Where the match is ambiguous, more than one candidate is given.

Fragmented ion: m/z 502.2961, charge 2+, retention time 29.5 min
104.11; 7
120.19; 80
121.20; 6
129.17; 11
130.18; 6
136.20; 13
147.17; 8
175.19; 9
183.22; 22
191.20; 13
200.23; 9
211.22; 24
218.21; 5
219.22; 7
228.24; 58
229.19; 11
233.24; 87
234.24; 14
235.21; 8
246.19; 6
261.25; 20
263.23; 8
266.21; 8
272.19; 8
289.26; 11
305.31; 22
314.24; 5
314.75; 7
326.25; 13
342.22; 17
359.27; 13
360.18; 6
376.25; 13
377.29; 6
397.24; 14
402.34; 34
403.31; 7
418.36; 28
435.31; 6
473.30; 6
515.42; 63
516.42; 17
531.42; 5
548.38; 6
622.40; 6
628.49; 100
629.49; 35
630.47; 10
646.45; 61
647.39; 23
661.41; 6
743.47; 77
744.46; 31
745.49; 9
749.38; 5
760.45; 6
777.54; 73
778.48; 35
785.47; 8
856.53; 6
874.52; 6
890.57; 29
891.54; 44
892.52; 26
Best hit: LFDPIIGTK
Certainty: 99%
Formula: C48H78N10O13
Theoretical neutral mass: 1002.5750 Da
Precursor mass error: +2.7 ppm
Share of listed intensity explained: 43%
Backbone bonds with an ion: 7 of 8
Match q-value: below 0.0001
Protein match: Glutamine--scyllo-inositol transaminase (Nmar_0132, A9A1R1)
Protein positions: 7-15
Taxon: Nitrosopumilus maritimus
Explained peaks: 120.19 imm(F), 129.17 y1-H2O, 147.17 y1, 233.24 a2, 261.25 b2, 266.21 y5 2+, 305.31 y3, 314.75 y6 2+, 359.27 b3-NH3, 376.25 b3, 418.36 y4, 473.30 b4, 531.42 y5, 628.49 y6, 629.49 y6 isotope, 743.47 y7, 744.46 y7 isotope, 890.57 y8

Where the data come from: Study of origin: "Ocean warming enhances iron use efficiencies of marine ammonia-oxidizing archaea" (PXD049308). In terms of species, the sample is from Nitrosopumilus maritimus SCM1. The study asks how growth temperature and iron availability interact to shape iron requirements and iron use efficiency in the marine ammonia-oxidizing archaeon Nitrosopumilus maritimus SCM1. Cultures were grown at 23, 27 and 32 °C under low-iron (250 nM) and high-iron (1.25 µM) conditions, and whole-cell proteomes were compared. Sample conditions: strain: SCM1; material: whole cells; medium: trace metal clean medium with 1 mM ammonia. The protease used was trypsin. The instrument in this experiment was Orbitrap Fusion. Fragments were measured at unit resolution, so match them within 0.5 m/z.